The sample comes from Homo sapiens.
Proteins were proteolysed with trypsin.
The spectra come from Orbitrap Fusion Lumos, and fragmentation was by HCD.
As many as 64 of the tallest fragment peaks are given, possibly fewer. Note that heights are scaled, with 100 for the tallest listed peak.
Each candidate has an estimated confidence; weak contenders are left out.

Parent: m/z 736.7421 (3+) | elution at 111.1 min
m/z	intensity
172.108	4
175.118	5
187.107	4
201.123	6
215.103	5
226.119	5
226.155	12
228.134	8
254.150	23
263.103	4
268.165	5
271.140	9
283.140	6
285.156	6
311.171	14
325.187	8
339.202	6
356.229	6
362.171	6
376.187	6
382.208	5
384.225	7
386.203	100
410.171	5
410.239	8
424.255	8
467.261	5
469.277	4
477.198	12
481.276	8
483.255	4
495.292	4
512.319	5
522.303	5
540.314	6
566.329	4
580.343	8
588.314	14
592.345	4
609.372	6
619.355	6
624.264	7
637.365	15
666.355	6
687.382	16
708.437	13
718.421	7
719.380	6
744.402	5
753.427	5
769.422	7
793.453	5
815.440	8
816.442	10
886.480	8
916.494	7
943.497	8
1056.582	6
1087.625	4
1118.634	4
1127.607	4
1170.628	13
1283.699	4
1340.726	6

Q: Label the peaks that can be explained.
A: 386.20 y(5) | 769.42 y(10) | 271.14 b(3) +AAQ | 588.31 b(6) +FGL | 687.38 b(7) +V | 744.40 b(8) +G | 815.44 b(9) +A | 886.48 b(10) +A | 943.50 b(11) +G | 1056.58 b(12) +L | 1170.63 b(14) +GG | 1283.70 b(15) +L | 1340.73 b(16) +G | 228.13 internal VGA | 254.15 internal GVP | 285.16 internal GLGG | 311.17 internal GVPG

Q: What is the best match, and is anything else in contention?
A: AAQFGLVGAAGLGGLGVGGLGVPGVGG
Assignment confidence: confident, 99%
Alternative assignments: n/a

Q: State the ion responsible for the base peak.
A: The identity of the m/z 386.203 peak is y(5): the last 5 residues (PGVGG), charge 1+.

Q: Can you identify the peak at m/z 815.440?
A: m/z 815.440 is due to b(9), that is, the first 9 residues (AAQFGLVGA), charge 1+.

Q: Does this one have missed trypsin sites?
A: It has none.

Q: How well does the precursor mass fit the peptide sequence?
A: Calculation gives m/z 736.7427, hence an error of -0.8 ppm.